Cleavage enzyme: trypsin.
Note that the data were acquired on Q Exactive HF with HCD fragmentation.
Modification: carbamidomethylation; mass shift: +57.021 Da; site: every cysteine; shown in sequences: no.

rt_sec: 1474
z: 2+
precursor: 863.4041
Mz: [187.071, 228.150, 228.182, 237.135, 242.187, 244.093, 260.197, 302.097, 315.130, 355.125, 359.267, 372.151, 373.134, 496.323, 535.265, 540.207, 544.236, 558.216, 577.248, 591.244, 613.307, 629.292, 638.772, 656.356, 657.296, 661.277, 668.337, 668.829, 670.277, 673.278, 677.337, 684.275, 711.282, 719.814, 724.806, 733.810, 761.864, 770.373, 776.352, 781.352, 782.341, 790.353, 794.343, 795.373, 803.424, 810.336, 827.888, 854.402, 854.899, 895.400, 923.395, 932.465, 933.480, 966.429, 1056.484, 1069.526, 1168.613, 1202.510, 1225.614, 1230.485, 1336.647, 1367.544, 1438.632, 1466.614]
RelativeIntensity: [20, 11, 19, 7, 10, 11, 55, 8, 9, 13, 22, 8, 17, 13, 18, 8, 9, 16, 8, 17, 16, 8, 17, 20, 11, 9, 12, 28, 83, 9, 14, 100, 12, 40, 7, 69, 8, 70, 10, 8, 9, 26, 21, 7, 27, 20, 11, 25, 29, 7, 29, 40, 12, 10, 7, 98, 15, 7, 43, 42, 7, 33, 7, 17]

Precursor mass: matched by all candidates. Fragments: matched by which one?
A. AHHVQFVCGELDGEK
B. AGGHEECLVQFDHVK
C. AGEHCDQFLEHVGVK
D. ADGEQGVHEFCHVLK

Answer D: ADGEQGVHEFCHVLK. Matched fragment ions of the b and y series: 2 for A, 2 for B, 2 for C and 25 for D.

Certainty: high, 99%
Annotated peaks: 684.28 is b12(2+) | 1069.53 is y8 | 770.37 is y13(2+) | 733.81 is b13(2+) | 260.20 is y2 | 1225.61 is y10 | 1230.49 is b11 | 932.47 is y7 | 1367.54 is b12 | 854.90 is precursor-NH3(2+) | 923.40 is b9 | 668.83 is y11-NH3(2+) | 803.42 is y6 | 790.35 is b14(2+) | 854.40 is precursor-H2O(2+) | 359.27 is y3 | 794.34 is b8 | 656.36 is y5 | 187.07 is b2 | 535.27 is y8(2+) | 373.13 is b4 | 1466.61 is b13 | 558.22 is b6 | 613.31 is y10(2+) | 677.34 is y11(2+) | 355.13 is b4-H2O | 496.32 is y4 | 668.34 is y11-H2O(2+) | 827.89 is y14(2+) | 244.09 is b3 | 242.19 is y2-H2O | 544.24 is FCHV internal | 315.13 is GEQ internal | 372.15 is GEQG internal | 302.10 is DGE internal | 781.35 is b14-H2O(2+) | 761.86 is y13-NH3(2+) | 540.21 is b6-H2O | 237.14 is VH internal | 724.81 is b13-H2O(2+) | 1336.65 is y11-NH3